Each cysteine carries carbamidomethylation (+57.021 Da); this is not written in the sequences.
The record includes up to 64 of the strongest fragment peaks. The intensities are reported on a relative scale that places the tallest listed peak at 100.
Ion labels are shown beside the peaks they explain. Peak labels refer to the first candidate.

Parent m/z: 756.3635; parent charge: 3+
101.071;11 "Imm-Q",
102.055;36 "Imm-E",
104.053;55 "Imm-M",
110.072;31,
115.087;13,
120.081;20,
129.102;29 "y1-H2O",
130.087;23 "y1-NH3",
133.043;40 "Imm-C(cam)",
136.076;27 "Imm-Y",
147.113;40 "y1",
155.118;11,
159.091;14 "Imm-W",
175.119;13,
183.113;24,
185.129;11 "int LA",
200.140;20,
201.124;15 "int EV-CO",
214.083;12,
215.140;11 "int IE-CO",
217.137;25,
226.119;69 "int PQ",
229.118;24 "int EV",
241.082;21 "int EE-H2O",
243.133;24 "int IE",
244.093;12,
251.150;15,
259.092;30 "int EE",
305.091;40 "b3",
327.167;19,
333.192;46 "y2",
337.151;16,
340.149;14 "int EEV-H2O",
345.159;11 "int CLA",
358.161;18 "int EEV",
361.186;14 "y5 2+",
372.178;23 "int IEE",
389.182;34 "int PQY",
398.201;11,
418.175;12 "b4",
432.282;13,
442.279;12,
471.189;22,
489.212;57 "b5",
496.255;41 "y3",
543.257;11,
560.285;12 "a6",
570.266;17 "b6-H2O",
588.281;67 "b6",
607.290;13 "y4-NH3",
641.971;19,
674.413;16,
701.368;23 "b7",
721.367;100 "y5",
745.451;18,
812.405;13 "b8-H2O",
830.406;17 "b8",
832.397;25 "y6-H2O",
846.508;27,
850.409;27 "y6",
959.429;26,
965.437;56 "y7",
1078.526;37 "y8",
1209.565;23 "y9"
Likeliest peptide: SGCLAVIEEVMLDEPQYWK - 99%
Share of listed intensity explained: 75% | Backbone bonds with an ion: 14 of 18 | Measured neutral mass: 2266.069 Da

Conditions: The peptides come from proteins digested with trypsin. Acquisition details: instrument Q Exactive HF, fragmentation HCD.